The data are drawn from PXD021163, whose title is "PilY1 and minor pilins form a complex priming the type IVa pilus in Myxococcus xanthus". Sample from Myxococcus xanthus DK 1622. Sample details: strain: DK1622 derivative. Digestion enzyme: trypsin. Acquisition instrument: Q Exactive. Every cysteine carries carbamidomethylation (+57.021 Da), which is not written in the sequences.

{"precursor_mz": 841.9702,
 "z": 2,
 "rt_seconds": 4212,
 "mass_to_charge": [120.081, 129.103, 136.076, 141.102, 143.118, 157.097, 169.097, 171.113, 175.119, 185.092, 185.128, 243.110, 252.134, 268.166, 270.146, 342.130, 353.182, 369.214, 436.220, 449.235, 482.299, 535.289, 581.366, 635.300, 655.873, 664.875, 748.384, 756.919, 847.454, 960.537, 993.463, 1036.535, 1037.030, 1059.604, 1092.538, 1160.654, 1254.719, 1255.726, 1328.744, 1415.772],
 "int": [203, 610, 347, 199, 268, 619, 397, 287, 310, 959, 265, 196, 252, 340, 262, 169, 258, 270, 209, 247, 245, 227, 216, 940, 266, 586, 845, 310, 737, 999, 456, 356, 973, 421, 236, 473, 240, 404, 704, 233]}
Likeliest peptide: VAPSPATVLVLGESGTGK (secure)
Formula: C74H127N19O25
Precursor mass error: +0.5 ppm
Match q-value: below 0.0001
Protein match: Sigma-54 dependent DNA-binding response regulator (MXAN_5853, Q1D033)
Observed mass: 1681.926 Da
Stretches of unproven order: V1-A2, P5-A6, G12-E13, S14-K18
Marked peaks: 449.235 y5; 635.300 y7; 748.384 y8; 847.454 y9; 960.537 y10; 1059.604 y11; 1160.654 y12; 1328.744 y14; 664.875 y14^2+; 1415.772 y15; 756.919 y16^2+; 171.113 b2; 268.166 b3; 129.103 y1-18; 655.873 y14-18^2+; 143.118 a2; 141.102 int AP-28; 157.097 int PS-28; 169.097 int AP; 185.092 int PS; 252.134 int PAT-18; 270.146 int PAT; 353.182 int APSP; 369.214 int PATV; 482.299 int PATVL; 581.366 int PATVLV